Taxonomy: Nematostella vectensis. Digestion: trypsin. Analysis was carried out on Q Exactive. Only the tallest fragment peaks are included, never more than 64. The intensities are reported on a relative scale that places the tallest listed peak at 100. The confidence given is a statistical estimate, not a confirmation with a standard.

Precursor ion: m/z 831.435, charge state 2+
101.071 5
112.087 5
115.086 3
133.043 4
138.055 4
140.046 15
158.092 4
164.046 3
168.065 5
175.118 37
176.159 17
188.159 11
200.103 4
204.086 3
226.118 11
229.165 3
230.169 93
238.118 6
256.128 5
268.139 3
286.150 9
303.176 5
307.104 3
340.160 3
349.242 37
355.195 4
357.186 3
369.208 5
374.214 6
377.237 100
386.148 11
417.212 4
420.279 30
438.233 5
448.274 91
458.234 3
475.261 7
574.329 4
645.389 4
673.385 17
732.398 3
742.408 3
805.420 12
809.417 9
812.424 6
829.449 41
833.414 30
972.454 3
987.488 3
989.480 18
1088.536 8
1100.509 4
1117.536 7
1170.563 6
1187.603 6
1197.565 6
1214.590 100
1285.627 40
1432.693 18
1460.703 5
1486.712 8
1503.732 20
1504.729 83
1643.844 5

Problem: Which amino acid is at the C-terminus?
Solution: Arginine [R].

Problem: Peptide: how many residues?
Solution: Peptide length = 13 residues.

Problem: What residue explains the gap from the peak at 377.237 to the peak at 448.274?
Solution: A gap of 71.037 fits alanine (A), residue mass 71.037.

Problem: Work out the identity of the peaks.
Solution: 377.237 (b1) | 1214.590 (y11) | 230.169 (intact tag) | 448.274 (b2) | 829.449 (y8) | 1285.627 (y12) | 175.118 (y1) | 349.242 (a1) | 833.414 (b5) | 420.279 (a2) | 989.480 (y9) | 673.385 (b4) | 805.420 (a5) | 386.148 (internal PQC[Carbamidomethyl]) | 226.118 (internal PQ) | 286.150 (y2-NH3) | 1088.536 (b8) | 475.261 (y4) | 1117.536 (y10) | 374.214 (y3) | 812.424 (y8-NH3) | 1187.603 (b9) | 238.118 (internal PGT-H2O) | 1197.565 (y11-NH3) | 101.071 (immonium Q) | 256.128 (internal PGT) | 303.176 (y2) | 112.087 (immonium R-NH3) | 645.389 (a4) | 158.092 (y1-NH3) | 355.195 (internal PGTV) | 1100.509 (y10-NH3) | 574.329 (y5) | 133.043 (immonium C(cam)) | 200.103 (internal AQ) | 458.234 (y4-NH3) | 357.186 (y3-NH3) | 972.454 (y9-NH3) | 987.488 (b7) | 732.398 (y7)

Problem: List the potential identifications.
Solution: [TMT6plex]-FAPQC[Carbamidomethyl]PGTVTAQR [0.99]

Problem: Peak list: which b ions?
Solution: b1, b2, b4, b5, b7, b8 and b9.

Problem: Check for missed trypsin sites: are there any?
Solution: None present.

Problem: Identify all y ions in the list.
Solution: y1, y2, y3, y4, y5, y7, y8, y9, y10, y11 and y12.

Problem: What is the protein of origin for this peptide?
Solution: EGF-like domain-containing protein (NEMVEDRAFT_v1g24372, A7SBY7), residues 52 to 64.